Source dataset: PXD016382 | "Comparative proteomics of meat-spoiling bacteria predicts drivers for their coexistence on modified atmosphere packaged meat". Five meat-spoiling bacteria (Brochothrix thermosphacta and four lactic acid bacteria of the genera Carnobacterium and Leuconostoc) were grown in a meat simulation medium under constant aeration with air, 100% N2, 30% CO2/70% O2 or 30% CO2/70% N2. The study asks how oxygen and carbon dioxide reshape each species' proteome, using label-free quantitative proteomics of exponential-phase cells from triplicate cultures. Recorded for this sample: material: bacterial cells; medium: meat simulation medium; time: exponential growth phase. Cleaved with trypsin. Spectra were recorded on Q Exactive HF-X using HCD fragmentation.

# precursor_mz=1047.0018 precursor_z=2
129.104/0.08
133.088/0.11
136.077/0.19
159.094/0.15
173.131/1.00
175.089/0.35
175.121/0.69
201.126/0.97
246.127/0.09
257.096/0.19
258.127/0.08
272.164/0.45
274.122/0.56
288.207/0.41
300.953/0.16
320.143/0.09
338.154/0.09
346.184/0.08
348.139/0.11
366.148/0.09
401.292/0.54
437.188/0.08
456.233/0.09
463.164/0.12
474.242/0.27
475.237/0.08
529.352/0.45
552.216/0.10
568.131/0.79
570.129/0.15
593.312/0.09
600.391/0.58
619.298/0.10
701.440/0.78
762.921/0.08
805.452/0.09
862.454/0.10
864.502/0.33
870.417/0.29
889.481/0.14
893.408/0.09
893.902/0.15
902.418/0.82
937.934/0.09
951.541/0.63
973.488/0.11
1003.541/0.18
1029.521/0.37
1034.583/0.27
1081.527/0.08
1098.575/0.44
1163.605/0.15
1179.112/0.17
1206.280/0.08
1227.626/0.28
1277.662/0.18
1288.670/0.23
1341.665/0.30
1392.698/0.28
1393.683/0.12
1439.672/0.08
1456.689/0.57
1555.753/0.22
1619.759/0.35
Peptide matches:
1. TVAW(+15.99)YDNEM(+15.99)SYTAQLIR: 0.90
Precursor mass error: +15.2 ppm
Bond coverage: 15 of 16
Observed mass: 2091.989 Da
Fragment matches: 175.121 y1; 288.207 y2; 401.292 y3; 529.352 y4; 600.391 y5; 701.440 y6; 864.502 y7; 951.541 y8; 1098.575 y9; 1227.626 y10; 1341.665 y11; 1456.689 y12; 1619.759 y13; 201.126 b2; 272.164 b3; 474.242 b4; 1034.583 y9-CH4SO; 1277.662 y11-CH4SO; 1392.698 y12-CH4SO; 1439.672 y12-NH3; 1555.753 y13-CH4SO; 902.418 y14-H2O++; 937.934 y15-H2O++; 456.233 b4-H2O; 619.298 b5-H2O; 173.131 a2; 246.127 int(AW(+15.99)-CO); 274.122 int(AW(+15.99)); 338.154 int(W(+15.99)Y-CO); 366.148 int(W(+15.99)Y); 437.188 int(AW(+15.99)Y); 552.216 int(AW(+15.99)YD); 136.077 imm Y; 159.094 imm W